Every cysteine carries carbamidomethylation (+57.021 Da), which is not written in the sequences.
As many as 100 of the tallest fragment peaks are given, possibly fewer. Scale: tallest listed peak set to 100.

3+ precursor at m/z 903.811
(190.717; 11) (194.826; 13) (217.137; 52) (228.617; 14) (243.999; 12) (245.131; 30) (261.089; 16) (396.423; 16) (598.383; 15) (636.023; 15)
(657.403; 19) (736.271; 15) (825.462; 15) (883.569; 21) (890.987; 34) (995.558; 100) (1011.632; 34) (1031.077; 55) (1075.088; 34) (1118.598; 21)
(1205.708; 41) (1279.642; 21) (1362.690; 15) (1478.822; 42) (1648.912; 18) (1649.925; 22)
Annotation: 995.558 y(19)++, 1031.077 y(20)++, 217.137 a(2), 1478.822 y(14), 1205.708 y(12), 1011.632 y(10), 245.131 b(2), 1649.925 y(16) iso1, 883.569 y(9), 657.403 y(7), 1648.912 y(16), 261.089 int(ME)
Potential peptides:
* LMETSSAPIMGICLGHQLLALAVGAR (confidence 0.90)
Mods: only the fixed ones; Molecular formula: C117H201N33O34S3; Explained intensity: 64%; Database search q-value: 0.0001; Species: Chaetomium thermophilum; Neutral mass: 2708.411 Da; Residues the ladder does not order: L1-M2, E3-S6, P8-M10, G11-I12, C13-L14, G15-H16, A20-R26

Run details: The sample was prepared from Thermochaetoides thermophila. Mitochondrial complex I was purified from the thermophilic fungus Chaetomium thermophilum for a cryo-EM structure study. A single proteomic run checks the protein composition of the purified complex. Conditions of this sample: material: purified mitochondrial complex I. The peptides come from proteins digested with trypsin. Spectra from Orbitrap Fusion Lumos, fragmentation method HCD.